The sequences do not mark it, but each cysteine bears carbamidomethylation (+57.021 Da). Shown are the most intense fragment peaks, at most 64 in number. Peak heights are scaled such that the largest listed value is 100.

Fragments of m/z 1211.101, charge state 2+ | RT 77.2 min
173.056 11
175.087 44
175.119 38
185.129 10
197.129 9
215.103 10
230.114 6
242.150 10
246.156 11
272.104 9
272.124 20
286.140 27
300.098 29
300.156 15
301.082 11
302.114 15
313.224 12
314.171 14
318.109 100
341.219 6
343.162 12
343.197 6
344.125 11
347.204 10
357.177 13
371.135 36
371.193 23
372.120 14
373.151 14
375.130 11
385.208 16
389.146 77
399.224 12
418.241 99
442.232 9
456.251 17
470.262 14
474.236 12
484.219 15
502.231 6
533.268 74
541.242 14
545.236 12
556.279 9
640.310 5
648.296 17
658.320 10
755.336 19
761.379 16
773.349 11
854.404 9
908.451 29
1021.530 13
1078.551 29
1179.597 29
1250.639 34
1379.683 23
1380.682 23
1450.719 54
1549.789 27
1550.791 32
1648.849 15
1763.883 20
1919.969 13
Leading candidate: W(+15.99)DAIGVDVVAEATGLFLDDATAR
Confidence: more likely than not, 75%
Also possible: other (less likely, 25%)
Observed mass: 2420.187 Da
Peak annotations:
| m/z | ion |
|---|---|
| 175.087 | a_1 |
| 175.119 | y_1 |
| 185.129 | int. AI |
| 215.103 | int. VD |
| 230.114 | int. ATG |
| 242.150 | int. AIG |
| 246.156 | y_2 |
| 272.124 | int. GVD |
| 300.098 | b_2-H2O |
| 300.156 | int. DAI |
| 314.171 | int. VDV |
| 318.109 | b_2 |
| 341.219 | int. AIGV |
| 343.197 | int. ATGL |
| 347.204 | y_3 |
| 357.177 | int. DAIG |
| 371.135 | b_3-H2O |
| 371.193 | int. GVDV |
| 385.208 | int. IGVD |
| 389.146 | b_3 |
| 399.224 | int. VVAE |
| 418.241 | y_4 |
| 474.236 | a_4 |
| 484.219 | b_4-H2O |
| 502.231 | b_4 |
| 533.268 | y_5 |
| 541.242 | b_5-H2O |
| 640.310 | b_6-H2O |
| 648.296 | y_6 |
| 658.320 | b_6 |
| 755.336 | b_7-H2O |
| 761.379 | y_7 |
| 773.349 | b_7 |
| 854.404 | b_8-H2O |
| 908.451 | y_8 |
| 1021.530 | y_9 |
| 1078.551 | y_10 |
| 1179.597 | y_11 |
| 1250.639 | y_12 |
| 1379.683 | y_13 |
| 1380.682 | y_13+i |
| 1450.719 | y_14 |
| 1549.789 | y_15 |
| 1550.791 | y_15+i |
| 1648.849 | y_16 |
| 1763.883 | y_17 |
| 1919.969 | y_19 |

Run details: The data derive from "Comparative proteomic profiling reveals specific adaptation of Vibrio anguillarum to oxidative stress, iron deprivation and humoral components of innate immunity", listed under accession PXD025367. The sample was sourced from Vibrio anguillarum. The peptides result from digestion with trypsin. The mass spectrometer used was Q Exactive, with HCD as the fragmentation method.